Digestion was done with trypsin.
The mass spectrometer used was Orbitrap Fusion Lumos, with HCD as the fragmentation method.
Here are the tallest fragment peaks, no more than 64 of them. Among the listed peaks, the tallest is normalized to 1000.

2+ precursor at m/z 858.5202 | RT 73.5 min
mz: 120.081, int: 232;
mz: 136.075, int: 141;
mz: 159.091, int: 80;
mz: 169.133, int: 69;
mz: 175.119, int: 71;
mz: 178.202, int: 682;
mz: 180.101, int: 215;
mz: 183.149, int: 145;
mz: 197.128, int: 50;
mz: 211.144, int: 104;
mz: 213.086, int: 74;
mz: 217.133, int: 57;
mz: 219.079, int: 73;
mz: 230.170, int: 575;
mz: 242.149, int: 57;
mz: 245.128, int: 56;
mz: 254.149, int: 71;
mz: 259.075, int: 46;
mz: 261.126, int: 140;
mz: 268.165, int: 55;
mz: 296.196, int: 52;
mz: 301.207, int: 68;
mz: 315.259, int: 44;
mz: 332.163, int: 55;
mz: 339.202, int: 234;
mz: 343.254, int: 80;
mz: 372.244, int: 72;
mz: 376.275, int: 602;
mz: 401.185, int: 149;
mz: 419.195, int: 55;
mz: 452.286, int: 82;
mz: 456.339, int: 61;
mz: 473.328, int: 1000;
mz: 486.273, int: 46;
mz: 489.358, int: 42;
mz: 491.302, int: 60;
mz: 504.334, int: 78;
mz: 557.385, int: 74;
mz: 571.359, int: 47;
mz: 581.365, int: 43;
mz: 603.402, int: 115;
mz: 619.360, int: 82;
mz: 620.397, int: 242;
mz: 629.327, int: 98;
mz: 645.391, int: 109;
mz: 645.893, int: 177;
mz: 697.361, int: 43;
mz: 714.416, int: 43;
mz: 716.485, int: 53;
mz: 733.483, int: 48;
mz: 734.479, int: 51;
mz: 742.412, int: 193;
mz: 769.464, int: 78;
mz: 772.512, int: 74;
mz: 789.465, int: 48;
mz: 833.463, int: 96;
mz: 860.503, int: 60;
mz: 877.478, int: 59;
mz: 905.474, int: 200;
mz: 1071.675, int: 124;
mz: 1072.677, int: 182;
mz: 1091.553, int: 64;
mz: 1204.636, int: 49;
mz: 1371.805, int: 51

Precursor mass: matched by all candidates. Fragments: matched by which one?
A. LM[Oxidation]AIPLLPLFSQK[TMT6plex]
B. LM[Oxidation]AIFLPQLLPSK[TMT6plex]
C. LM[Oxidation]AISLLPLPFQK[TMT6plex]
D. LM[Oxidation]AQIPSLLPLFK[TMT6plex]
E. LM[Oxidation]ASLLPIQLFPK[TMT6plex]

Candidate E: LM[Oxidation]ASLLPIQLFPK[TMT6plex].

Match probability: 0.99
Assignments:
120.08 → immonium F
197.13 → b2-CH4SO
230.17 → tag ion
261.13 → b2
268.17 → b3-CH4SO
332.16 → b3
339.20 → PIQ internal
376.28 → y1
401.19 → b4-H2O
419.20 → b4
452.29 → LPIQ internal
473.33 → y2
486.27 → QLFP internal
581.37 → b6-CH4SO
620.40 → y3
714.42 → a7
733.48 → y4
742.41 → b7
1071.68 → y7